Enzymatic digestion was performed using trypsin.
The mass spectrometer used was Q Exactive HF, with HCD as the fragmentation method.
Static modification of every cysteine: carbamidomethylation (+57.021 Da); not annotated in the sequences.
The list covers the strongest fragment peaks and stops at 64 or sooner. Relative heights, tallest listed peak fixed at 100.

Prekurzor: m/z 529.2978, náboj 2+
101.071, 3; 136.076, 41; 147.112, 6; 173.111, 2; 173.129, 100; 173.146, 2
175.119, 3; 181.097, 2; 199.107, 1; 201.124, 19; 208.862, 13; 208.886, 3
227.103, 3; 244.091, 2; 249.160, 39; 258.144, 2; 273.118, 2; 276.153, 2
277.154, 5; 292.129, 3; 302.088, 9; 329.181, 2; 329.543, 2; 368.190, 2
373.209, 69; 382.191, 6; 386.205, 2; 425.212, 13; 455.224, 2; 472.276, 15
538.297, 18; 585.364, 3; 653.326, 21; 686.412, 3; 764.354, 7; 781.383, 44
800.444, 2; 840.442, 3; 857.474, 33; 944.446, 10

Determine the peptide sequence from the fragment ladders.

Precursor record: m/z 529.2978 | charge 2+ | neutral mass 1056.581 Da.

y series | from C-terminus | start H2O + H+ (19.018):
y1 147.112: +128.094 = K
y2 276.153: +129.041 = E
y3 373.209: +97.056 = P
y4 472.276: +99.067 = V
y5 585.364: +113.088 = L/I
y6 686.412: +101.048 = T
y7 800.444: +114.032 = N
y8 857.474: +57.030 = G
Difference between MH+ and the last y ion: 200.11 = possibly L/I + S, or T + V

Start at 1.007 (a proton) and follow the b series from the N-terminus:
b2 201.124: +200.117 = possibly L/I + S, or T + V
b3 258.144: +57.020 = G

These singly charged ions give only part of the sequence: [200.117 Da]GNTLVPEK. Any L could be I.

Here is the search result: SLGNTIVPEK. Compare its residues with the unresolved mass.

SL weighs 200.116, for the gap of 200.117.
The peptide's calculated mass is 1056.582 Da.

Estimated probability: 99%
Fragment annotation:
- y1+, 147.11
- y2+, 276.15
- y3+, 373.21
- y4+, 472.28
- y5+, 585.36
- y6+, 686.41
- y7+, 800.44
- y8+, 857.47
- b2+, 201.12
- b3+, 258.14
- y8-NH3+, 840.44
- b5-H2O+, 455.22
- a2+, 173.13
- int. PE-CO, 199.11
- int. PE, 227.10
- int. GNT, 273.12
- int. NTI, 329.18
- int. LGNT, 386.21